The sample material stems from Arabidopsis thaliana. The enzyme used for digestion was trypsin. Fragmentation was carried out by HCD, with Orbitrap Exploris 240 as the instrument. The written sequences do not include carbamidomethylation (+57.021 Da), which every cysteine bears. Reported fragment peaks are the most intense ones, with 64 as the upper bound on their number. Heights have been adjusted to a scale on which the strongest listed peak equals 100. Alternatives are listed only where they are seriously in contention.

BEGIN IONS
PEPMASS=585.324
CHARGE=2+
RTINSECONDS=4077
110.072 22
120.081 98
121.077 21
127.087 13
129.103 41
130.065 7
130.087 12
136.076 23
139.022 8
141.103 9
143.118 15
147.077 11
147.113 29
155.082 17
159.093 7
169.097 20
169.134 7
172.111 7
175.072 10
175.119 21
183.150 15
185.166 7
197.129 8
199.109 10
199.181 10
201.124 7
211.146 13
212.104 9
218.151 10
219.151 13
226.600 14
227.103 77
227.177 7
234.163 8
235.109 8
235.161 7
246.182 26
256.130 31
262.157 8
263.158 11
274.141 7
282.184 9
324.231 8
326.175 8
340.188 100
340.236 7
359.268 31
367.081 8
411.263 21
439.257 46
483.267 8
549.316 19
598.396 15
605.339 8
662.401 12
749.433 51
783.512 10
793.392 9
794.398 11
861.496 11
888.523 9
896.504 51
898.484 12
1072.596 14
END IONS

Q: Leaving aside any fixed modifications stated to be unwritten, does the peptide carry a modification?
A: None.

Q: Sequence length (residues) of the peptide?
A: Peptide length = 10 residues.

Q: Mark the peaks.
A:
175.119: y1
549.316: y4
662.401: y5
749.433: y6
896.504: y7
175.072: b2
274.141: b3
256.130: b3-H2O
147.077: a2
120.081: immonium F

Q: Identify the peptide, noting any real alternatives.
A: SSVFSLFNLR, almost certain, 99%

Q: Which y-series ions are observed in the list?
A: y1, y4, y5, y6 and y7.

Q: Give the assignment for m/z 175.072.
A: That's b2 at m/z 175.072, in other words the first 2 residues (SS), charge 1+.

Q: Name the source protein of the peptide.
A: DUF7906 domain-containing protein (AXX17_At5g57430, A0A178UTU7), residues 42 to 51; the same sequence is also encoded elsewhere (other genes: 4).

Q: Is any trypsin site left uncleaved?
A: No missed sites.